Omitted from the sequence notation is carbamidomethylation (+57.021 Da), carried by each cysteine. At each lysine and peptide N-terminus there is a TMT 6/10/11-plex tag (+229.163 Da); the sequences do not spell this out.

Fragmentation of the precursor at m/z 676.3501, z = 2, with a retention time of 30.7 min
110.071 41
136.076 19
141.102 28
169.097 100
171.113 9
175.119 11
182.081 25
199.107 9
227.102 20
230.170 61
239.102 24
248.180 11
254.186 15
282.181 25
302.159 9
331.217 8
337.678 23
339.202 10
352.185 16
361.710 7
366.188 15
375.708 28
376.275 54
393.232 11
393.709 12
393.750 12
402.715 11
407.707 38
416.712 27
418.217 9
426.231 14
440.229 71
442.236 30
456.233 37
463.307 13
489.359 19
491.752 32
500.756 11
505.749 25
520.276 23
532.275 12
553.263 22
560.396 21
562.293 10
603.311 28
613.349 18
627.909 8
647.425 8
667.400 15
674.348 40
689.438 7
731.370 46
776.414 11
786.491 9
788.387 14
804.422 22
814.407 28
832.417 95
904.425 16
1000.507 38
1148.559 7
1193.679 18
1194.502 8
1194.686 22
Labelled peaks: 182.081 y1 +Y | 239.102 y2 +G | 352.185 y3 +I | 520.276 y5 +PA | 532.275 b3 +AAC | 603.311 b4 +A | 674.348 b5 +A | 731.370 b6 +G | 832.417 b7 +T | 1000.507 b9 +PA | 814.407 b7-H2O | 804.422 a7 | 282.181 int. PAI | 339.202 int. PAIG | 136.076 Imm-Y | 230.170 cleaved tag
Peptide call: AACAAGTPAIGY
ID confidence: very high, 99%
Molecular formula: C56[13C]4H95N14[15N]O18S
Calculated monoisotopic mass: 1350.6805 Da
Precursor mass error: +3.8 ppm
Bond coverage: 8 of 11
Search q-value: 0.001
Neutral mass: 1350.686 Da
Order taken from the database: A1-C3, P8-A9

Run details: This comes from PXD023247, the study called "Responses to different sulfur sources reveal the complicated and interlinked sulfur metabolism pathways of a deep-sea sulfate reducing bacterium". Sampled organism(s): Oceanidesulfovibrio marinus. Experimental condition: run type: fraction series; strain: CS1; material: cells. Cleaved with trypsin. Precursors were fragmented using HCD; instrument: Q Exactive Plus.